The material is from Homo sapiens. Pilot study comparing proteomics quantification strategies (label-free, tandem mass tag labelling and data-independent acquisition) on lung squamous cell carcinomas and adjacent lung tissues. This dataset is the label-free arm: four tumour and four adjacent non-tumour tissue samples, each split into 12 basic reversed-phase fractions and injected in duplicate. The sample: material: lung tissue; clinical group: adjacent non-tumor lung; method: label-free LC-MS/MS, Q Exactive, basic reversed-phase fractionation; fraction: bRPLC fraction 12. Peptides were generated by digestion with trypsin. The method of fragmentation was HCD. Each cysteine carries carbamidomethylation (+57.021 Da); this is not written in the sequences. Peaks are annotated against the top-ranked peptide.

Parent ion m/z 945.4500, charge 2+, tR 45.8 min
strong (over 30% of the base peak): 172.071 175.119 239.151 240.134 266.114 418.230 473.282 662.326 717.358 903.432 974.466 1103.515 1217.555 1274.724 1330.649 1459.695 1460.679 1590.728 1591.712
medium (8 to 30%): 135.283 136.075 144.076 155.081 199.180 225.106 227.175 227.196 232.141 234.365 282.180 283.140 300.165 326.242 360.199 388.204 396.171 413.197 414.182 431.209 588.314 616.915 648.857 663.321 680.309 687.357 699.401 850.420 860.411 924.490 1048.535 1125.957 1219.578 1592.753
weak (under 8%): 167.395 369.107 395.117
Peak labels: {"y1 +R": 175.119, "y2 +G": 232.141, "y3 +Q": 360.199, "y4 +L": 473.282, "y5 +D": 588.314, "y6 +E": 717.358, "y7 +W": 903.432, "y8 +A": 974.466, "y9 +E": 1103.515, "y10 +N": 1217.555, "y11 +L": 1330.649, "y12 +E": 1459.695, "y13 +M": 1590.728, "b1 +[+43.0058]-Q": 172.071, "b2 +K": 300.165, "b3 +M": 431.209, "b2-NH3": 283.140, "b3-H2O": 413.197, "b3-NH3": 414.182, "a1": 144.076}
Best candidate: [+43.0058]-QKMELNEAWEDLQGR
Match confidence: 90%
Close rivals: none found
PTMs: carbamylation on the N-terminus; Theoretical neutral mass: 1888.8738 Da; Backbone bonds with an ion: 14 of 14; Protein's organism: Homo sapiens; Measured neutral mass: 1888.885 Da